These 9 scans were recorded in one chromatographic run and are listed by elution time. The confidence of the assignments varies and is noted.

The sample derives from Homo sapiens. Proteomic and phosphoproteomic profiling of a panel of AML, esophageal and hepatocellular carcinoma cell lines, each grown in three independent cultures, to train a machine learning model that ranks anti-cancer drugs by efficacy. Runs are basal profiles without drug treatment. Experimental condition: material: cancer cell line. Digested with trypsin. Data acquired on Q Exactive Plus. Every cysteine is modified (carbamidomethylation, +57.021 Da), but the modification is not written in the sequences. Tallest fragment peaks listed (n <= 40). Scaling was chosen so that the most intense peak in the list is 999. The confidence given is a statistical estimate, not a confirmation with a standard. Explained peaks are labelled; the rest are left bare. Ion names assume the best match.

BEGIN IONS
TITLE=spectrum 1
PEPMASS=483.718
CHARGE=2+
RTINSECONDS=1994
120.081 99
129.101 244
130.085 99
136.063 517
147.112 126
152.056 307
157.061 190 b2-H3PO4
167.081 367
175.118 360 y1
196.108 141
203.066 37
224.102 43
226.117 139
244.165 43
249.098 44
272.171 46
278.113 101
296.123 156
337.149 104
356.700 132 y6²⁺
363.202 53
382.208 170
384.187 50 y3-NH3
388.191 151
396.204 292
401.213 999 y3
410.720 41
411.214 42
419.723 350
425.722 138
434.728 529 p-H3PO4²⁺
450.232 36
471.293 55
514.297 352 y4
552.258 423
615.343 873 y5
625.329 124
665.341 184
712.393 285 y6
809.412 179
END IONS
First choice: SS[Phospho]PTLPER (75%); alternatively S[Phospho]SPTLPER (25%)
Protein match: Iroquois-class homeodomain protein IRX-1 (IRX1, P78414); Organism: Homo sapiens

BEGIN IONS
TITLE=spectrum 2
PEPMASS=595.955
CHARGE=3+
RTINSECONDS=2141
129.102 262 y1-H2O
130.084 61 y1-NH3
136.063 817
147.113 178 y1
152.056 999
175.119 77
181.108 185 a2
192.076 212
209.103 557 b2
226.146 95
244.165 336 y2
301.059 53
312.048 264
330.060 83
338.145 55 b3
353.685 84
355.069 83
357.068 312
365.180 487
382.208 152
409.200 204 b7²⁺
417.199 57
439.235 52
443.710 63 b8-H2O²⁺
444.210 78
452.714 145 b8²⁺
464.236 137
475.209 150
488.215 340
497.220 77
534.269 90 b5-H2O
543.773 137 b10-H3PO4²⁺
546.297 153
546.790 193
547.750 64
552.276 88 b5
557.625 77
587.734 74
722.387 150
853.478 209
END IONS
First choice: AHETLHQSLS[Phospho]LASSPK (45%); alternatively AHETLHQS[Phospho]LSLASSPK (35%); alternatively AHETLHQSLSLASS[Phospho]PK (10%); alternatively AHETLHQSLSLAS[Phospho]SPK (5%)
Protein match: M-phase inducer phosphatase 1 (CDC25A, P30304); Organism: Homo sapiens

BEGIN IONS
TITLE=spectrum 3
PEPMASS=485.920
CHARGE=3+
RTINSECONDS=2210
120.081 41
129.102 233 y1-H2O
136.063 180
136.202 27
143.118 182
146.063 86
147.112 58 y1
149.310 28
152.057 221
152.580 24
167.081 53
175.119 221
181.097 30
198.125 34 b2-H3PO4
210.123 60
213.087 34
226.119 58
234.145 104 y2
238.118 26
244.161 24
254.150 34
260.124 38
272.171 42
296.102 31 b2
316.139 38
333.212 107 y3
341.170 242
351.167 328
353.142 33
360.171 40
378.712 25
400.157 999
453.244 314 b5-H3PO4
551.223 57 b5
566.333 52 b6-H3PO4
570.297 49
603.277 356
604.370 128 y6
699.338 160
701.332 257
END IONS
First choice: KS[Phospho]PSAISTGTLVSK (95%)
Molecular formula: C59H107N16O24P; Intensity explained: 22%; Protein match: Histone-lysine N-methyltransferase ASH1L (ASH1L, Q9NR48); Organism: Homo sapiens; Residues whose order the peaks leave open: K1-S2, P3-A5, I6-T8, G9-L11

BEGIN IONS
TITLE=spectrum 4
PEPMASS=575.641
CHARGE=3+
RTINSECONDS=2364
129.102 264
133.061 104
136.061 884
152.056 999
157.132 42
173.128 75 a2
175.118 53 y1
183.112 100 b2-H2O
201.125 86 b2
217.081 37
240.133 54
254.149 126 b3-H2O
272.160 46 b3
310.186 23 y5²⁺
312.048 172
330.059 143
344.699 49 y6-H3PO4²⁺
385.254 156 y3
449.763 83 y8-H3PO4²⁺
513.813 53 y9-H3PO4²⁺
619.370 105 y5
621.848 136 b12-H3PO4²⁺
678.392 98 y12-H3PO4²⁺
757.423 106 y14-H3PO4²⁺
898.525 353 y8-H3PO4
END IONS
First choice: ISAISEKPLS[Phospho]PHPIR (99%)
Molecular formula: C74H126N21O24P; Intensity explained: 38%; Protein match: Protein moonraker (KIAA0753, Q2KHM9); Organism: Homo sapiens; Residues whose order the peaks leave open: I1-S2, I4-S10, P11-H12, P13-I14

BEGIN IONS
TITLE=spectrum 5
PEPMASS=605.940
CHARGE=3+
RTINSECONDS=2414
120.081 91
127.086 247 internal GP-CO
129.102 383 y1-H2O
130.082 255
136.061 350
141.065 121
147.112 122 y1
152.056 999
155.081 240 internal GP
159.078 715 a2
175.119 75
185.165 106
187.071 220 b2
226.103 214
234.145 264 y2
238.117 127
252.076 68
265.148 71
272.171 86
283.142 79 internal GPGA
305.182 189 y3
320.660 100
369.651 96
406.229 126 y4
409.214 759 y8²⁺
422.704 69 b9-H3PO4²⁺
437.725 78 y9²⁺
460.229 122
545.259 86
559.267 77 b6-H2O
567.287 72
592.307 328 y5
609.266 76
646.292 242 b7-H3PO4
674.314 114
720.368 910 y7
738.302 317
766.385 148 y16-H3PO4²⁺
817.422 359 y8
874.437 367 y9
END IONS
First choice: DAPVHGS[Phospho]PTGPGAWTASK (99%)
Molecular formula: C76H115N22O28P; Intensity explained: 63%; Protein match: Programmed cell death protein 2-like (PDCD2L, Q9BRP1); Organism: Homo sapiens; Residues whose order the peaks leave open: D1-A2, P3-T9, G12-A13

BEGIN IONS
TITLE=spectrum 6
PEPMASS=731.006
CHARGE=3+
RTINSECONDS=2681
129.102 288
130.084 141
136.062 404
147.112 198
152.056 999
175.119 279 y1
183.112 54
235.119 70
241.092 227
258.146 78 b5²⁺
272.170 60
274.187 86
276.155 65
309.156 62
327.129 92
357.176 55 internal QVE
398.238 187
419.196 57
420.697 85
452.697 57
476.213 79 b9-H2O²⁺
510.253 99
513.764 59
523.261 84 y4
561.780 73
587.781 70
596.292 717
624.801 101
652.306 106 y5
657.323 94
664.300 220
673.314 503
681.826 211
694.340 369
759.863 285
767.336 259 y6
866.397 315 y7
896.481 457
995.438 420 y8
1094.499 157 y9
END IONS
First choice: RASTVSS[Phospho]VTQVEVDENAYR (25%); alternatively RASTVS[Phospho]SVTQVEVDENAYR (20%); alternatively RAS[Phospho]TVSSVTQVEVDENAYR (15%); alternatively RASTVSSVT[Phospho]QVEVDENAYR (15%); alternatively something else (25%)

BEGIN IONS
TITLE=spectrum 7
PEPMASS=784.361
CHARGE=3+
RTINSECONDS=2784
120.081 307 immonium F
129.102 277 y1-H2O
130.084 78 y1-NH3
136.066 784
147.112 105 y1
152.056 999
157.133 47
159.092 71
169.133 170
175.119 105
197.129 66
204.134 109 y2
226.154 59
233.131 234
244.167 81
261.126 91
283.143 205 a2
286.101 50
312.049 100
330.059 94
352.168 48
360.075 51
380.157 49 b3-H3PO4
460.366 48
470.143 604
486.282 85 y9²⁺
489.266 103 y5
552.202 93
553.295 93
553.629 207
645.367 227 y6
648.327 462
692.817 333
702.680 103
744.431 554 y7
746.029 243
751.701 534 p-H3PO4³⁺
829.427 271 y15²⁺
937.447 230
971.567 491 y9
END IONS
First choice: FYS[Phospho]SEHEYSGLNIVRPSTGK (55%); alternatively FYSS[Phospho]EHEYSGLNIVRPSTGK (20%); alternatively something else (25%)

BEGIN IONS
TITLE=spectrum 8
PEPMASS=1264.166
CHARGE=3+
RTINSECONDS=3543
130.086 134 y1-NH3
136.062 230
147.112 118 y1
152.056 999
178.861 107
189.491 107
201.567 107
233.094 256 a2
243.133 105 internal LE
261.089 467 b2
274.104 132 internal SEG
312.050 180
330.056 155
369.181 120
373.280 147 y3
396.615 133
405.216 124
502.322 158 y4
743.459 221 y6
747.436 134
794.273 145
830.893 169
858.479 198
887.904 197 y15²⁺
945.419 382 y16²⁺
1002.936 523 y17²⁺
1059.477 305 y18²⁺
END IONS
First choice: MESEGGADDS[Phospho]AEEGDLLDDDDNEDRGDDQLELIK (55%); alternatively MES[Phospho]EGGADDSAEEGDLLDDDDNEDRGDDQLELIK (35%)
Protein match: Heterogeneous nuclear ribonucleoproteins C1/C2 (HNRNPC, P07910); Organism: Homo sapiens

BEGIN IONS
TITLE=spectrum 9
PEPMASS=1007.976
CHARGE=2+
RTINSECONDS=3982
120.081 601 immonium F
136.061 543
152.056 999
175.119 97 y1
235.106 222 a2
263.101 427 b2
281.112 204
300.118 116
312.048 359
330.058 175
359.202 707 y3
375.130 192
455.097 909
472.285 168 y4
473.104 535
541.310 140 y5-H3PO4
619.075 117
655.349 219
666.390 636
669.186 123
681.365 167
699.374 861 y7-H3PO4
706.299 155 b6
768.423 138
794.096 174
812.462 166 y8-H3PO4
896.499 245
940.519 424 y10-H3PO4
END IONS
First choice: DFLSNEASLGAIGTS[Phospho]LPSR (75%); alternatively DFLSNEASLGAIGT[Phospho]SLPSR (20%)
Protein match: Ankyrin repeat and IBR domain-containing protein 1 (ANKIB1, Q9P2G1); Organism: Homo sapiens